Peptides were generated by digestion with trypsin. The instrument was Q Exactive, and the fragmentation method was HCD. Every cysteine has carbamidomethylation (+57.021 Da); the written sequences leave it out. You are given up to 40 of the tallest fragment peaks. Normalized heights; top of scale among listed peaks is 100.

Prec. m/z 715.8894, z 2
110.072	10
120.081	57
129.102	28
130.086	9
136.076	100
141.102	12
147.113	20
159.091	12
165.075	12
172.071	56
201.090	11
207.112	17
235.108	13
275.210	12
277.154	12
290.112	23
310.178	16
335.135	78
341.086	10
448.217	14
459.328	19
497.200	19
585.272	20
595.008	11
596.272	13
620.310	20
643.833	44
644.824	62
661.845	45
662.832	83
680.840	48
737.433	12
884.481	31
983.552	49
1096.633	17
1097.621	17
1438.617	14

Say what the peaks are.
147.113 [y1 +K], 275.210 [y2 +K], 459.328 [y4 +AI], 884.481 [y7 +FYD], 983.552 [y8 +V], 1096.633 [y9 +I], 172.071 [b2 +GN], 335.135 [b3 +Y], 448.217 [b4 +I], 129.102 [y1-H2O], 130.086 [y1-NH3], 277.154 [internal YI], 497.200 [internal FYDA], 120.081 [immonium F], 136.076 [immonium Y]

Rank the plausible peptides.
GNYIVFYDAIKK - 99%

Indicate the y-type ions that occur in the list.
y1, y2, y4, y7, y8 and y9.

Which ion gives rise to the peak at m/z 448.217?
At m/z 448.217: b4, corresponding to the first 4 residues (GNYI), charge 1+.

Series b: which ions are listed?
b2, b3 and b4.